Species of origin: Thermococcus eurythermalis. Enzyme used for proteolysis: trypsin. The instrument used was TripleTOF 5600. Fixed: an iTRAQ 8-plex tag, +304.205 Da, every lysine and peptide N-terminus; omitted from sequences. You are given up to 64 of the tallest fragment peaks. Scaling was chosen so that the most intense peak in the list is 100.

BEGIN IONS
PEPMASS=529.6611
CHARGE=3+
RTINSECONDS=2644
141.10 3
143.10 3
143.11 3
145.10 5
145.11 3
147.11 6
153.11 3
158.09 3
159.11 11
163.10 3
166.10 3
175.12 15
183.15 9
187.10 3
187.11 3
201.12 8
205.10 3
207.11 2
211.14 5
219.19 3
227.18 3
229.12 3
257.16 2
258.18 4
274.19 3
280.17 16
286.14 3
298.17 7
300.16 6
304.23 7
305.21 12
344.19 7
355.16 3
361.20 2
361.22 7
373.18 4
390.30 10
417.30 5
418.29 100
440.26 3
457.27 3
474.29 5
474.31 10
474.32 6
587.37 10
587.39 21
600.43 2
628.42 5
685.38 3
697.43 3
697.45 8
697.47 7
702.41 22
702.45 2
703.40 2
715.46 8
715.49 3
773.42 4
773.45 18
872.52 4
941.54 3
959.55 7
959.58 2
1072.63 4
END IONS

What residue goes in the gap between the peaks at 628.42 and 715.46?
gap=87.04; residue=serine (S); residue mass=87.03

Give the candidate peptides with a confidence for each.
LPLSVADIISVR, 99%

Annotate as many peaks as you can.
158.09 (y1-NH3) | 175.12 (y1) | 183.15 (PL-CO internal) | 201.12 (LS internal) | 211.14 (PL internal) | 227.18 (II internal) | 229.12 (DI internal) | 257.16 (y2-NH3) | 274.19 (y2) | 280.17 (PLS-H2O internal) | 286.14 (VAD internal) | 298.17 (PLS internal) | 344.19 (y3-NH3) | 361.22 (y3) | 390.30 (a1) | 418.29 (b1) | 457.27 (y4-NH3) | 474.31 (y4) | 587.39 (y5) | 600.43 (a3) | 628.42 (b3) | 685.38 (y6-NH3) | 697.45 (b4-H2O) | 702.41 (y6) | 715.46 (b4) | 773.45 (y7) | 872.52 (y8) | 941.54 (y9-H2O) | 959.55 (y9) | 1072.63 (y10)